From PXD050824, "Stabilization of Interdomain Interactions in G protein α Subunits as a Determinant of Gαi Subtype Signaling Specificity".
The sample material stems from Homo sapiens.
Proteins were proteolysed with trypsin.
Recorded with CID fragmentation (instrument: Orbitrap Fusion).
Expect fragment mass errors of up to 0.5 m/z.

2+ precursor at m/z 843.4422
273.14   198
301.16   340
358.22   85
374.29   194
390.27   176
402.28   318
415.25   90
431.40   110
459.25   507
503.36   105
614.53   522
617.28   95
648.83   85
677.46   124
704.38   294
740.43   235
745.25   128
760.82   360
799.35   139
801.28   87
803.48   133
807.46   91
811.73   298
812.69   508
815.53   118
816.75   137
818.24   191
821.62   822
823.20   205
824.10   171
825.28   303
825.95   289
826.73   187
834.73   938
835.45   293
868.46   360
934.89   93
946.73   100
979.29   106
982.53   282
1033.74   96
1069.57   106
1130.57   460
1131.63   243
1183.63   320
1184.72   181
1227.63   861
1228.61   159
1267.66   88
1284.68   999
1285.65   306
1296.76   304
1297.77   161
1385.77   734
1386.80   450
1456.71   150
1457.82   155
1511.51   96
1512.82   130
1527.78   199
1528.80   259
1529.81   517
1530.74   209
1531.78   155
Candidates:
1. [+229.1629]-ATGPPSQNSNIGTGR - confident
Molecular formula: C66[13C]4H117N22[15N]O25 | Calculated monoisotopic mass: 1684.8696 Da | Mass error: +0.2 ppm | Source protein: G patch domain-containing protein 8 (GPATCH8, Q9UKJ3) | Position in protein: 1060-1074 | Neutral mass: 1684.870 Da | Order not shown by the fragments: P5-S6, G12-R15
What each peak is:
  1284.68 y13
  834.73 p-H2O++
  1227.63 y12
  1385.77 y14
  614.53 y12++
  459.25 b3
  1130.57 y11
  1386.80 y14 isotope
  868.46 b7
  301.16 b1
  1183.63 b10
  402.28 b2
  1285.65 y13 isotope
  1296.76 b11
  704.38 y7
  982.53 b8
  1131.63 y11 isotope
  740.43 b6
  273.14 a1
  374.29 a2
  1184.72 b10 isotope
  390.27 y4
  1297.77 b11 isotope
  1228.61 y12 isotope
  431.40 a3
  1069.57 b9
  503.36 y5
  617.28 y6
  1267.66 y13-NH3